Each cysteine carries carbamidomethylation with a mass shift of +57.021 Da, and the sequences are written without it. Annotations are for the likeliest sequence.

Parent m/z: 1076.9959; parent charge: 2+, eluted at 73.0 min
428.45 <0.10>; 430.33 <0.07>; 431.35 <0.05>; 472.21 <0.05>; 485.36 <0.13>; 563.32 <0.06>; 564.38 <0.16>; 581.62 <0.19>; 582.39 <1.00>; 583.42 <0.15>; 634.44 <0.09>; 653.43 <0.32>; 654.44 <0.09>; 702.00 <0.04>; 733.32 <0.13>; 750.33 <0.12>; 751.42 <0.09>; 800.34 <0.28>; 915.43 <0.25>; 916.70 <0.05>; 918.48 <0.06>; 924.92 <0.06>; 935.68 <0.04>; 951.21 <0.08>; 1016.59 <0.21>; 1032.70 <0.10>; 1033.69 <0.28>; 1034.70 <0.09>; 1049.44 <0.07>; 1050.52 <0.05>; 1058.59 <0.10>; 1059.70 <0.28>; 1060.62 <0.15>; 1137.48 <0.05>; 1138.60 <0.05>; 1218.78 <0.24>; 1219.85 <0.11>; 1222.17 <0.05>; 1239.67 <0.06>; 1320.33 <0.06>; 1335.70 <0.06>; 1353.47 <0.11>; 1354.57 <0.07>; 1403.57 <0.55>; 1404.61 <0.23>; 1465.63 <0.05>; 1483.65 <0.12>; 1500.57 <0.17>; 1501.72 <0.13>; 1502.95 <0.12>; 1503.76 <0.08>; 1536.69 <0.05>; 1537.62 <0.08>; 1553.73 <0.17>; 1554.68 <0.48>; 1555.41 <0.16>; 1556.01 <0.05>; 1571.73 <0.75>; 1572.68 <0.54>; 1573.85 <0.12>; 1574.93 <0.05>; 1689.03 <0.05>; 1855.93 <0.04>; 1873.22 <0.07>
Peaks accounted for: 428.45 is y3 | 485.36 is y4 | 563.32 is b5-NH3 | 564.38 is y5-H2O | 582.39 is y5 | 583.42 is y5 iso1 | 634.44 is b6-NH3 | 653.43 is y6 | 654.44 is y6 iso1 | 733.32 is b7-NH3 | 750.33 is b7 | 800.34 is y7 | 915.43 is y8 | 918.48 is b9-NH3 | 935.68 is b9 | 951.21 is y18-H2O(2+) | 1016.59 is y9 | 1049.44 is b10-NH3 | 1050.52 is b10-NH3 iso1 | 1137.48 is b11 | 1218.78 is y11 | 1219.85 is y11 iso1 | 1335.70 is b13-H2O | 1353.47 is b13 | 1354.57 is b13 iso1 | 1403.57 is y13 | 1404.61 is y13 iso1 | 1483.65 is b14-NH3 | 1500.57 is b14 | 1501.72 is b14 iso1 | 1553.73 is b15-H2O | 1554.68 is b15-NH3 | 1556.01 is y15-H2O | 1571.73 is b15 | 1572.68 is b15 iso1 | 1855.93 is b18-NH3
Putative IDs:
  YAACNAVGQMATDFAPGFQK[Label:13C(6)]: 0.99
Modified residues: a heavy SILAC label on K20
Formula: C88[13C]6H139N25O29S2
Calculated mass: 2151.9813 Da
Error: -1.9 ppm
Intensity explained: 73%
Taxon: Mus musculus
Neutral mass: 2151.977 Da

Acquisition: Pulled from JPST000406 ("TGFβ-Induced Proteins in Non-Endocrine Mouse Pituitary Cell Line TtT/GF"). Source species: Mus musculus. The sample: strain: TtT/GF; material: cultured cells; silac mix: vehicle (light) and SB431542 TGFβ receptor I inhibitor (heavy); fraction: fraction 9. Proteins were cut into peptides with trypsin. Source instrument: LTQ Orbitrap. Fragment tolerance: 0.5 m/z.